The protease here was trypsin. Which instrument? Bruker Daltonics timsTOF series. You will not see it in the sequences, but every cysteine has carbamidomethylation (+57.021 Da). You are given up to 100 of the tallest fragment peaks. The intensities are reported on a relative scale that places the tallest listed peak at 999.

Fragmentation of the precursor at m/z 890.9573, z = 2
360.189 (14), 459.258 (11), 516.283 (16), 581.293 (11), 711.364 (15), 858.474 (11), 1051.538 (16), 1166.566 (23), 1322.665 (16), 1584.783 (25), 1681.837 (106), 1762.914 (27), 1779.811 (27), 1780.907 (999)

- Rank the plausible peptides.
  VPYVGVDKDNLAEFSK - 0.99

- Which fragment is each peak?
  1780.91 = p; 1681.84 = y15; 1584.78 = y14; 1166.57 = y10; 516.28 = b5; 1051.54 = y9; 1322.67 = y12; 711.36 = y13++; 360.19 = b3; 581.29 = y5; 858.47 = b8; 459.26 = b4

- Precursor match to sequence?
  Taking 890.9594 as the calculated m/z, the error equals -2.4 ppm.